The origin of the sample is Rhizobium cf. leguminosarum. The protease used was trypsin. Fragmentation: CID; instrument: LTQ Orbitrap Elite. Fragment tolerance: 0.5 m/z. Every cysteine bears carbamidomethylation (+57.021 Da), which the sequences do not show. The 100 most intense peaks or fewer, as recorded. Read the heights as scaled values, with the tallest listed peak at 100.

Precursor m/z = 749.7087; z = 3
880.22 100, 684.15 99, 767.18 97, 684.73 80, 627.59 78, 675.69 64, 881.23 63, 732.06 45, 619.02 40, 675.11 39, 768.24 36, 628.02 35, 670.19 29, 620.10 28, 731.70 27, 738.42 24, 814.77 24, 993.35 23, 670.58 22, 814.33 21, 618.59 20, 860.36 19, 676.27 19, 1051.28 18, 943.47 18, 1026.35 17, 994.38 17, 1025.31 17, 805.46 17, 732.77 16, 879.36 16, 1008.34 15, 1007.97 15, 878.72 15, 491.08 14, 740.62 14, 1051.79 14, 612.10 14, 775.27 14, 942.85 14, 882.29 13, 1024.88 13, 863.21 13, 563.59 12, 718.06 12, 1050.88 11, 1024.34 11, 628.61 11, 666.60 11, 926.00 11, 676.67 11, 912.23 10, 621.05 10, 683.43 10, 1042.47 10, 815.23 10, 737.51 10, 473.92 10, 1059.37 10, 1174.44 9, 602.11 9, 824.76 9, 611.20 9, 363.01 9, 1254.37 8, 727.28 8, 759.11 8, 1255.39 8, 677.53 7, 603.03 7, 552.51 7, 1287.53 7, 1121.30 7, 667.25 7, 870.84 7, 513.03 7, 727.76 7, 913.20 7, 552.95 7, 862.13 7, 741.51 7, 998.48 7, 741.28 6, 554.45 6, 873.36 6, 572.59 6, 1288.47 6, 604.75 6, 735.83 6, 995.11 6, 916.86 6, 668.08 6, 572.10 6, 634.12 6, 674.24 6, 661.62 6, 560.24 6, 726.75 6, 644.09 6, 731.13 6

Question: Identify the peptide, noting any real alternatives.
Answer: SGDDITHSVLTQIIFEQESK, probability 0.99

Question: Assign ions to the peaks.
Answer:
363.01 y3
491.08 y4
767.18 y6
880.22 y7
993.35 y8
1121.30 y9
612.10 y10 2+
718.06 y12 2+
1051.79 y18 2+
912.23 b9
1025.31 b10
513.03 b10 2+
563.59 b11 2+
1254.37 b12
627.59 b12 2+
684.15 b13 2+
740.62 b14 2+
814.77 b15 2+
878.72 b16 2+
942.85 b17 2+
1050.88 b19 2+
602.11 y5-H2O
675.11 b13-H2O 2+
805.46 b15-H2O 2+
768.24 y6 iso1
881.23 y7 iso1
913.20 b9 iso1
1255.39 b12 iso1

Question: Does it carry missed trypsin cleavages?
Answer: The peptide contains none.